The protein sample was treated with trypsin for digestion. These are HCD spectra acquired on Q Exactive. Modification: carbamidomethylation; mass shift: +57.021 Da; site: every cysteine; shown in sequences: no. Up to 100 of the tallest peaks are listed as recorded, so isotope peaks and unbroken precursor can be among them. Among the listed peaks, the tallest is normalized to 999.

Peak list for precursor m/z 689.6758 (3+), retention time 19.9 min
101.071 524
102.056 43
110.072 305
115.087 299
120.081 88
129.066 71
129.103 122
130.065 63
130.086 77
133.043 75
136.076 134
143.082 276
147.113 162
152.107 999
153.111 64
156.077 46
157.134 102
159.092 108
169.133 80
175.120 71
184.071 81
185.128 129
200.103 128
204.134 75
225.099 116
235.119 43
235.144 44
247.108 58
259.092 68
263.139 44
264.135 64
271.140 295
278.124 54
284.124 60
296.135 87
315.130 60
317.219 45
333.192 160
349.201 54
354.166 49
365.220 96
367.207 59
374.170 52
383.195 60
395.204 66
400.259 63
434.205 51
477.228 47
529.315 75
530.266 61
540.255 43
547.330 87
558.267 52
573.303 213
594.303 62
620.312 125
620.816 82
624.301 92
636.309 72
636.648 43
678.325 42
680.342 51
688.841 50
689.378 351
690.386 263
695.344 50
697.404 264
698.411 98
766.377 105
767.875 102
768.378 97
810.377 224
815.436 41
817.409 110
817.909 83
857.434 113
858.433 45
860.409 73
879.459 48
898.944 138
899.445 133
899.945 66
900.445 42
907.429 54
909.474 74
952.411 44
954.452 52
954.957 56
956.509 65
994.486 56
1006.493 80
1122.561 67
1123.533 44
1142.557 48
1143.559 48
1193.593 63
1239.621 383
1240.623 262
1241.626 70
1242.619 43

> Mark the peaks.
y1 147.11; y2 333.19; y3 529.32; y5 697.40; y6 857.43; y7 956.51; y9 1142.56; y10 1239.62; y10++ 620.31; y13++ 767.88; y14++ 817.41; y15++ 898.94; b2 143.08; b3 271.14; b4 434.21; y1-H2O 129.10; y1-NH3 130.09; y16-NH3++ 954.45; a2 115.09; ASH-H2O internal 278.12; PGE internal 284.12; ASH internal 296.14; PAK[Crotonyl] internal 365.22; PGEV internal 383.20; VASH internal 395.20; Q immonium 101.07; E immonium 102.06; H immonium 110.07; C(cam) immonium 133.04; Y immonium 136.08; W immonium 159.09; y10++ iso1 620.82; y5 iso1 698.41; y13++ iso1 768.38; y14++ iso1 817.91; y6 iso1 858.43; y15++ iso1 899.45; y15++ iso2 899.95; y15++ iso3 900.45; y16-NH3++ iso1 954.96; y9 iso1 1143.56; y10 iso1 1240.62; y10 iso2 1241.63; y10 iso3 1242.62

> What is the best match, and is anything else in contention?
AAQYVASHPGEVCPAK[Crotonyl]WK - 0.99

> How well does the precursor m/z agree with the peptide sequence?
The error is +0.6 ppm relative to the theoretical m/z of 689.6754.

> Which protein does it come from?
Alkyl hydroperoxide reductase C (ahpC, P0AE10), residues 154 to 171.